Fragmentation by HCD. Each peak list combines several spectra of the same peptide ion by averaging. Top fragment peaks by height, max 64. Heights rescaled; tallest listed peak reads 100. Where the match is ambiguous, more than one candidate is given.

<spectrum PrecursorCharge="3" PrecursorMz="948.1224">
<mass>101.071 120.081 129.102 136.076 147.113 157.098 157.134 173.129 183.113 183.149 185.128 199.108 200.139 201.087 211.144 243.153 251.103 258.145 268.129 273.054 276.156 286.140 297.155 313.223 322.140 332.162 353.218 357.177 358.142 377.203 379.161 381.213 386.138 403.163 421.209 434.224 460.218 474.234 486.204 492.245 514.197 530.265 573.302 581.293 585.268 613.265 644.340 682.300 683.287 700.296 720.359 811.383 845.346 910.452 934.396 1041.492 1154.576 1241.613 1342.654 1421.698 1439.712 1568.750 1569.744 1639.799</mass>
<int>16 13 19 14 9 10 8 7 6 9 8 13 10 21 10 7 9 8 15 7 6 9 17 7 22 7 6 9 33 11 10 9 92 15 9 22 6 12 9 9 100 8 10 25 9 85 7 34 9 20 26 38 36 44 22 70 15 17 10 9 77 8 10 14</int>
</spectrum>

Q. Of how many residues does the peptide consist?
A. It contains 26 residues.

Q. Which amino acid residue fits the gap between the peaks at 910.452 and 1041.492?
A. Measured gap 131.040 versus residue mass 131.040: a match to methionine (M).

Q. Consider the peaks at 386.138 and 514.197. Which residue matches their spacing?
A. The spacing comes out at 128.059. That corresponds to glutamine (Q), residue mass 128.059.

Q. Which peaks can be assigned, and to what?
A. imm. Q = 101.071 | imm. F = 120.081 | y1-H2O = 129.102 | imm. Y = 136.076 | y1 = 147.113 | GV internal = 157.098 | AI-CO internal = 157.134 | AI internal = 185.128 | PT internal = 199.108 | AE internal = 201.087 | SY internal = 251.103 | y2-H2O = 258.145 | PTS-H2O internal = 268.129 | b2 = 273.054 | y2 = 276.156 | PTS internal = 286.140 | SYA internal = 322.140 | SIM internal = 332.162 | GVAE internal = 357.177 | a3 = 358.142 | y3 = 377.203 | b3 = 386.138 | VSYA internal = 421.209 | y4 = 434.224 | a4 = 486.204 | b4 = 514.197 | PTSIM internal = 530.265 | y5 = 581.293 | a5 = 585.268 | b5 = 613.265 | b6 = 700.296 | y13++ = 720.359 | y7 = 811.383 | b7-H2O = 845.346 | y8 = 910.452 | b8 = 934.396 | y9 = 1041.492 | y10 = 1154.576 | y11 = 1241.613 | y12 = 1342.654 | y13-H2O = 1421.698 | y13 = 1439.712 | y14 = 1568.750 | y14 isotope = 1569.744 | y15 = 1639.799

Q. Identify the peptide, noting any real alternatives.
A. C(pyrocam)EIQVSYAIGVAEPTSIMVETFGTEK
Probability: 99%
Next best: nothing close

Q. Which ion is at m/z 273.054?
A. The peak at m/z 273.054 is b2: the first 2 residues (CE), charge 1+.

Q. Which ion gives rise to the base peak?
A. Ion b4 is the peak at m/z 514.197: the first 4 residues (CEIQ), charge 1+.